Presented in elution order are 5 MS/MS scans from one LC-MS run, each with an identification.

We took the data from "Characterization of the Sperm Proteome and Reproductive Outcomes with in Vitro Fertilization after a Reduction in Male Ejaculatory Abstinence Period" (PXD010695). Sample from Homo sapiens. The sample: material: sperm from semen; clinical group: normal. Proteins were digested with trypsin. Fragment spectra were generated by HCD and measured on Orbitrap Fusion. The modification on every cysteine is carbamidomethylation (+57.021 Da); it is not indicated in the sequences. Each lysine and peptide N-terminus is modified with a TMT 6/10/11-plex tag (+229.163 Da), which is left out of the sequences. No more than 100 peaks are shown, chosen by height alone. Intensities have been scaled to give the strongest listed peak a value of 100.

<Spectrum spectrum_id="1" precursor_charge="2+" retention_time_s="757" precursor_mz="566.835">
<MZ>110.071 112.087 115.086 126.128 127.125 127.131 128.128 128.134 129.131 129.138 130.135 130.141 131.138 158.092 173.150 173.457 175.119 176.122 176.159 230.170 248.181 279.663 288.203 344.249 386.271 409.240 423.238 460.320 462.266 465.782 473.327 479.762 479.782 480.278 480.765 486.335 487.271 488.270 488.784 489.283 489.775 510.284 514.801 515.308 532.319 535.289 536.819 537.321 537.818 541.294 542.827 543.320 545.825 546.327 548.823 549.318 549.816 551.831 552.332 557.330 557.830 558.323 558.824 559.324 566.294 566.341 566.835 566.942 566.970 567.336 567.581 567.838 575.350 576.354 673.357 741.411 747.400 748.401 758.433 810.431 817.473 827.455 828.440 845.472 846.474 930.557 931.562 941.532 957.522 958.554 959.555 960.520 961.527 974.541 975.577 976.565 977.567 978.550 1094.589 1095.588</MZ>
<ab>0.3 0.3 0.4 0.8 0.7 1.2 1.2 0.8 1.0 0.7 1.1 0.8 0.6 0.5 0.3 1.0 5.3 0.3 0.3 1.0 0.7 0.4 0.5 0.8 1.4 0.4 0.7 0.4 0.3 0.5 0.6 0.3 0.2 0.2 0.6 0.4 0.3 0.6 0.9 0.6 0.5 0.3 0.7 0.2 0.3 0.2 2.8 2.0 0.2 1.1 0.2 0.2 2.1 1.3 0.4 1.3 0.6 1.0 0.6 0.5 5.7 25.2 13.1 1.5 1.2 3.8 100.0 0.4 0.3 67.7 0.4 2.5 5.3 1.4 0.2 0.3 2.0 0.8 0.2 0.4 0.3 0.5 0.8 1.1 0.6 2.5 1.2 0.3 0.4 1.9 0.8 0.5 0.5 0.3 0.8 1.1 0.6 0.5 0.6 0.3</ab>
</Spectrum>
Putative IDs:
- RGDLSSIR | 0.98
Theoretical neutral mass: 1131.6563 Da
Bonds covered: 6 of 7
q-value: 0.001
Peak assignments: 175.119 [y(1)], 288.203 [y(2)], 462.266 [y(4)], 575.350 [y(5)], 747.400 [y(7)], 386.271 [b(1)], 558.323 [b(3)], 758.433 [b(5)], 845.472 [b(6)], 423.238 [b(6) 2+], 958.554 [b(7)], 479.782 [b(7) 2+], 158.092 [y(1)-NH3], 279.663 [y(5)-NH3 2+], 673.357 [y(6)-NH3], 541.294 [b(3)-NH3], 741.411 [b(5)-NH3], 827.455 [b(6)-H2O], 828.440 [b(6)-NH3], 941.532 [b(7)-NH3], 817.473 [a(6)], 930.557 [a(7)], 557.830 [precursor-H2O 2+], 566.835 [precursor 2+], 112.087 [Imm-R-NH3], 230.170 [intact tag], 126.128 [tag reporter], 127.125 [tag reporter], 127.131 [tag reporter], 128.128 [tag reporter], 128.134 [tag reporter], 129.131 [tag reporter], 129.138 [tag reporter], 130.135 [tag reporter], 130.141 [tag reporter], 131.138 [tag reporter], 176.122 [y(1) isotope], 559.324 [b(3) isotope], 567.336 [precursor 2+ isotope], 567.838 [precursor 2+ 2nd isotope], 576.354 [y(5) isotope], 748.401 [y(7) isotope], 846.474 [b(6) isotope], 931.562 [a(7) isotope], 959.555 [b(7) isotope]

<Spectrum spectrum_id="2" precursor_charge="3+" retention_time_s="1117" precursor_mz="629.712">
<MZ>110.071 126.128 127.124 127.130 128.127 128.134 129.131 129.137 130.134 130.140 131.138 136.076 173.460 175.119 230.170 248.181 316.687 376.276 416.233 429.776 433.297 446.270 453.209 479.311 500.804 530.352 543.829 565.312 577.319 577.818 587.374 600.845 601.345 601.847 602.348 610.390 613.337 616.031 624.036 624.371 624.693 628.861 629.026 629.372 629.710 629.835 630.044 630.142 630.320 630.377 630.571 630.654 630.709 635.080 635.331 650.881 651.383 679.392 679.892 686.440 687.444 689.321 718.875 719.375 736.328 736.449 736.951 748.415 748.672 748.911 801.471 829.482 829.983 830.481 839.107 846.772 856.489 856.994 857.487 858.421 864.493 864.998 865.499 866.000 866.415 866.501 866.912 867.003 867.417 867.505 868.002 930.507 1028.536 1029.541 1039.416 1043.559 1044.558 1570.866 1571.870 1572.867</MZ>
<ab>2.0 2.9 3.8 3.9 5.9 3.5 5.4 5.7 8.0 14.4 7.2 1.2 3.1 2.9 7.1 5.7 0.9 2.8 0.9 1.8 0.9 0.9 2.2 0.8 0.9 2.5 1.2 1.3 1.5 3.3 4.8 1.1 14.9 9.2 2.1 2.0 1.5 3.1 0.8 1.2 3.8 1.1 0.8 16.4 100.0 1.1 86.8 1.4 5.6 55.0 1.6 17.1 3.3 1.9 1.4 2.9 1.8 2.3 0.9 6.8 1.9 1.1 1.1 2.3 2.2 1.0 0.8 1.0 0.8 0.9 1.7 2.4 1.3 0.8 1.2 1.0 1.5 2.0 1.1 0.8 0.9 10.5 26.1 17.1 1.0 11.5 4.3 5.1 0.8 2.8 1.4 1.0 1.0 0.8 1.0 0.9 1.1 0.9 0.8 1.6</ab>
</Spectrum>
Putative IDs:
- GEALKEDVGPGK | 0.99
Theoretical neutral mass: 1886.1082 Da
Bonds covered: 8 of 11
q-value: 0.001
Peak assignments: 376.276 [y(1)], 433.297 [y(2)], 530.352 [y(3)], 587.374 [y(4)], 686.440 [y(5)], 801.471 [y(6)], 930.507 [y(7)], 736.449 [y(10) 2+], 416.233 [b(2)], 479.311 [b(5) 2+], 543.829 [b(6) 2+], 601.345 [b(7) 2+], 650.881 [b(8) 2+], 679.392 [b(9) 2+], 624.036 [precursor-NH3 3+], 629.710 [precursor 3+], 230.170 [intact tag], 126.128 [tag reporter], 127.124 [tag reporter], 127.130 [tag reporter], 128.127 [tag reporter], 128.134 [tag reporter], 129.131 [tag reporter], 129.137 [tag reporter], 130.134 [tag reporter], 130.140 [tag reporter], 131.138 [tag reporter], 601.847 [b(7) 2+ isotope], 602.348 [b(7) 2+ 2nd isotope], 624.371 [precursor-NH3 3+ isotope], 630.044 [precursor 3+ isotope], 630.377 [precursor 3+ 2nd isotope], 630.709 [precursor 3+ 3rd isotope], 651.383 [b(8) 2+ isotope], 679.892 [b(9) 2+ isotope], 687.444 [y(5) isotope], 736.951 [y(10) 2+ isotope]

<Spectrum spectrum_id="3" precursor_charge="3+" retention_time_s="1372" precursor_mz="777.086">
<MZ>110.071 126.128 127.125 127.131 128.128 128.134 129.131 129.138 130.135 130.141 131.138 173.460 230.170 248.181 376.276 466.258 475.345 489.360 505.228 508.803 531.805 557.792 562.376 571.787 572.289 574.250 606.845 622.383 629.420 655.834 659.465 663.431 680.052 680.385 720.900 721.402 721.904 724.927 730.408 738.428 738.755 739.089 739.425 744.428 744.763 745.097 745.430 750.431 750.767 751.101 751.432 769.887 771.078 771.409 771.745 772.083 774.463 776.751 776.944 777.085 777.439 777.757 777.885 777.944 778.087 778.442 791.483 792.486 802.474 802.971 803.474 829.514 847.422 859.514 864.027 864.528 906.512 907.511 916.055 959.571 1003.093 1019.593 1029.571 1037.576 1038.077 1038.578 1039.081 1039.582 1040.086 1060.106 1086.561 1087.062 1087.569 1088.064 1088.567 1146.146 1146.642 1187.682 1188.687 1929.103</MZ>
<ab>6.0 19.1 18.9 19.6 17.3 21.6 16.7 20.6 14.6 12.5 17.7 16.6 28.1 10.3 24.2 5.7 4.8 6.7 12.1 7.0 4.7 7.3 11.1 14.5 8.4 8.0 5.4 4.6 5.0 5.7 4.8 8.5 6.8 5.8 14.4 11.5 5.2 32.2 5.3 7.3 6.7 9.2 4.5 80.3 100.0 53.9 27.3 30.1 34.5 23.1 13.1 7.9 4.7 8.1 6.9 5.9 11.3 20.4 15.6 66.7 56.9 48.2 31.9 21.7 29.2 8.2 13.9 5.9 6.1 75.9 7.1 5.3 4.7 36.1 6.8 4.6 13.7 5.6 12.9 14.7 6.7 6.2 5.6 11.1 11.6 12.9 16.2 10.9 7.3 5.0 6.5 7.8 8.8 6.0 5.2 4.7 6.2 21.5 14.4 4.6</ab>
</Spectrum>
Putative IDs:
- CDS[Phospho]KLPAIDQTSVK | 0.99
Theoretical neutral mass: 2328.2369 Da
Bonds covered: 9 of 13
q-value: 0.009
Peak assignments: 376.276 [y(1)], 475.345 [y(2)], 562.376 [y(3)], 791.483 [y(5)], 906.512 [y(6)], 1019.593 [y(7)], 1187.682 [y(9)], 829.514 [y(11) 2+], 505.228 [b(2)], 571.787 [b(5) 2+], 655.834 [b(7) 2+], 769.887 [b(9) 2+], 774.463 [y(5)-NH3], 864.027 [y(12)-H3PO4 2+], 574.250 [b(3)-H3PO4], 466.258 [b(4)-H3PO4 2+], 606.845 [b(7)-H3PO4 2+], 720.900 [b(9)-H3PO4 2+], 744.428 [precursor-H3PO4 3+], 771.078 [precursor-H2O 3+], 771.409 [precursor-NH3 3+], 777.085 [precursor 3+], 230.170 [intact tag], 126.128 [tag reporter], 127.125 [tag reporter], 127.131 [tag reporter], 128.128 [tag reporter], 128.134 [tag reporter], 129.131 [tag reporter], 129.138 [tag reporter], 130.135 [tag reporter], 130.141 [tag reporter], 131.138 [tag reporter], 572.289 [b(5) 2+ isotope], 721.402 [b(9)-H3PO4 2+ isotope], 721.904 [b(9)-H3PO4 2+ 2nd isotope], 744.763 [precursor-H3PO4 3+ isotope], 745.097 [precursor-H3PO4 3+ 2nd isotope], 745.430 [precursor-H3PO4 3+ 3rd isotope], 771.745 [precursor-NH3 3+ isotope], 772.083 [precursor-NH3 3+ 2nd isotope], 792.486 [y(5) isotope], 864.528 [y(12)-H3PO4 2+ isotope], 907.511 [y(6) isotope], 1188.687 [y(9) isotope]

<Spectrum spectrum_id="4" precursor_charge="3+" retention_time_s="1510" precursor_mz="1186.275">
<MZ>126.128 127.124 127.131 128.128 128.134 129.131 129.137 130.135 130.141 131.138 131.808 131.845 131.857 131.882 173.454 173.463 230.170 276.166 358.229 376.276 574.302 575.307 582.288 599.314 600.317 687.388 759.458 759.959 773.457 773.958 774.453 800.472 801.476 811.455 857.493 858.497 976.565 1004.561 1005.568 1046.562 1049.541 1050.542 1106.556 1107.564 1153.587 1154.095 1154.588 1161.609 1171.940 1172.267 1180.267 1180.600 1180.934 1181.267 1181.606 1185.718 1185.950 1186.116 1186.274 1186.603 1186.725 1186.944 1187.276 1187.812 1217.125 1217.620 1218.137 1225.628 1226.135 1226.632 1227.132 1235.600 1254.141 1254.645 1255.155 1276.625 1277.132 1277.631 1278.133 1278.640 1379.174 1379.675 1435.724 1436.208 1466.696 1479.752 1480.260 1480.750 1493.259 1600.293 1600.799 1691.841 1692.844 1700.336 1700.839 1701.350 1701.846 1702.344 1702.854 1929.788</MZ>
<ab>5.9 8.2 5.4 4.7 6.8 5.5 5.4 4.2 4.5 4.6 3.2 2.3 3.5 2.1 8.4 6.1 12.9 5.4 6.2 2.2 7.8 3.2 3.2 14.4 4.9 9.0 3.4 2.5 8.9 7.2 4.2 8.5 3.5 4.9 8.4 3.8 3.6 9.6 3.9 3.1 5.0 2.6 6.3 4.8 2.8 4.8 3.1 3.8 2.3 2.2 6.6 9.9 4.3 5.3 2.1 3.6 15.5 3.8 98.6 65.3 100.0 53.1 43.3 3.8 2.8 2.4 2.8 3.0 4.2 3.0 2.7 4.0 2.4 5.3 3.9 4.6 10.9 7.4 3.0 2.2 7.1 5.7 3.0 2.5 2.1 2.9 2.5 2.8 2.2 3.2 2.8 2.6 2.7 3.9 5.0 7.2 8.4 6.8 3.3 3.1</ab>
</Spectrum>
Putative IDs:
- QSEILGFPSKPSTMETEEGPPQQPPETR as its M+1 isotope | 0.99
Theoretical neutral mass: 3554.7969 Da
Bonds covered: 12 of 27
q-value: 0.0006
Peak assignments: 276.166 [y(2)], 599.314 [y(5)], 1049.541 [y(9)], 1106.556 [y(10)], 1235.600 [y(11)], 1276.625 [y(21) 2+], 358.229 [b(1)], 574.302 [b(3)], 687.388 [b(4)], 800.472 [b(5)], 857.493 [b(6)], 1004.561 [b(7)], 773.457 [b(10) 2+], 1225.628 [b(18) 2+], 1254.141 [b(19) 2+], 582.288 [y(5)-NH3], 1217.125 [b(18)-NH3 2+], 976.565 [a(7)], 1180.267 [precursor-NH3 3+], 230.170 [intact tag], 126.128 [tag reporter], 127.124 [tag reporter], 127.131 [tag reporter], 128.128 [tag reporter], 128.134 [tag reporter], 129.131 [tag reporter], 129.137 [tag reporter], 130.135 [tag reporter], 130.141 [tag reporter], 131.138 [tag reporter], 575.307 [b(3) isotope], 600.317 [y(5) isotope], 773.958 [b(10) 2+ isotope], 774.453 [b(10) 2+ 2nd isotope], 801.476 [b(5) isotope], 858.497 [b(6) isotope], 1005.568 [b(7) isotope], 1050.542 [y(9) isotope], 1107.564 [y(10) isotope], 1180.600 [precursor-NH3 3+ isotope], 1180.934 [precursor-NH3 3+ 2nd isotope], 1181.267 [precursor-NH3 3+ 3rd isotope], 1217.620 [b(18)-NH3 2+ isotope], 1226.135 [b(18) 2+ isotope], 1226.632 [b(18) 2+ 2nd isotope], 1227.132 [b(18) 2+ 3rd isotope], 1254.645 [b(19) 2+ isotope], 1255.155 [b(19) 2+ 2nd isotope], 1277.132 [y(21) 2+ isotope], 1277.631 [y(21) 2+ 2nd isotope], 1278.133 [y(21) 2+ 3rd isotope]

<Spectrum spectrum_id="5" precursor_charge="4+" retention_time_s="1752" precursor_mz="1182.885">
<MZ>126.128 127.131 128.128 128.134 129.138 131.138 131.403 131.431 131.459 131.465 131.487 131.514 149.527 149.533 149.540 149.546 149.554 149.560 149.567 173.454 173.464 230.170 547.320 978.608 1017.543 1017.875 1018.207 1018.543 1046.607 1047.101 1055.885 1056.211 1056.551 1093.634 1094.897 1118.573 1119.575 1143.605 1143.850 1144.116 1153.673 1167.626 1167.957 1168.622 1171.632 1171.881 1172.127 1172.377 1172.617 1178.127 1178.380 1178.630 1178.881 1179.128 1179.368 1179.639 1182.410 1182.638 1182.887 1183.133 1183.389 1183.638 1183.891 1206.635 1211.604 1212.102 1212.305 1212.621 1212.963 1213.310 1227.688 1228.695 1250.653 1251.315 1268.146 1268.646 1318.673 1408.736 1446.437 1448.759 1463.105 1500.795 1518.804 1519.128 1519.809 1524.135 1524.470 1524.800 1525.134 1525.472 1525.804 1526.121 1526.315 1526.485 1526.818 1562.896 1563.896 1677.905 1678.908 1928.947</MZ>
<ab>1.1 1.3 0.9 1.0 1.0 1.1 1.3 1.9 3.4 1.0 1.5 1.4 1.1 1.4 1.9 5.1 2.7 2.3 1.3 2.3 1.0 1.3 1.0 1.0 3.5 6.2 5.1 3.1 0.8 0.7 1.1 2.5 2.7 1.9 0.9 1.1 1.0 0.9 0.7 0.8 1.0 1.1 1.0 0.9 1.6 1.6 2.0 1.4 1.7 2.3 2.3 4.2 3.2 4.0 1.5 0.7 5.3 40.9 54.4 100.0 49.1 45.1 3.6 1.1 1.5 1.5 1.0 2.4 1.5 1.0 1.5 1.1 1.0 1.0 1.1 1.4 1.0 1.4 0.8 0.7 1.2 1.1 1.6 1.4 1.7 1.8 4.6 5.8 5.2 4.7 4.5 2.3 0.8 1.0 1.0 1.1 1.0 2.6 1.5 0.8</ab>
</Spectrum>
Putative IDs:
- LYKDDQLLDDGKTLGECGFTSQTARPQAPATVGLAFR as its M+1 isotope | 0.90
Theoretical neutral mass: 4726.4997 Da
Bonds covered: 9 of 36
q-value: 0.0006
Peak assignments: 1227.688 [y(12)], 1118.573 [y(21) 2+], 1211.604 [y(23) 2+], 1268.146 [y(24) 2+], 1318.673 [y(25) 2+], 1017.543 [y(27) 3+], 1055.885 [y(28) 3+], 1212.305 [y(32) 3+], 1250.653 [y(33) 3+], 978.608 [b(4)], 1093.634 [b(5)], 547.320 [b(5) 2+], 1562.896 [b(9)], 1677.905 [b(10)], 1046.607 [b(12) 2+], 1153.673 [b(14) 2+], 1167.626 [b(25) 3+], 1178.127 [precursor-H2O 4+], 1178.380 [precursor-NH3 4+], 1182.638 [precursor 4+], 230.170 [intact tag], 126.128 [tag reporter], 127.131 [tag reporter], 128.128 [tag reporter], 128.134 [tag reporter], 129.138 [tag reporter], 131.138 [tag reporter], 1017.875 [y(27) 3+ isotope], 1018.207 [y(27) 3+ 2nd isotope], 1018.543 [y(27) 3+ 3rd isotope], 1047.101 [b(12) 2+ isotope], 1056.211 [y(28) 3+ isotope], 1056.551 [y(28) 3+ 2nd isotope], 1167.957 [b(25) 3+ isotope], 1178.630 [precursor-NH3 4+ isotope], 1178.881 [precursor-NH3 4+ 2nd isotope], 1179.128 [precursor-NH3 4+ 3rd isotope], 1182.887 [precursor 4+ isotope], 1183.133 [precursor 4+ 2nd isotope], 1183.389 [precursor 4+ 3rd isotope], 1212.102 [y(23) 2+ isotope], 1228.695 [y(12) isotope], 1268.646 [y(24) 2+ isotope], 1563.896 [b(9) isotope], 1678.908 [b(10) isotope]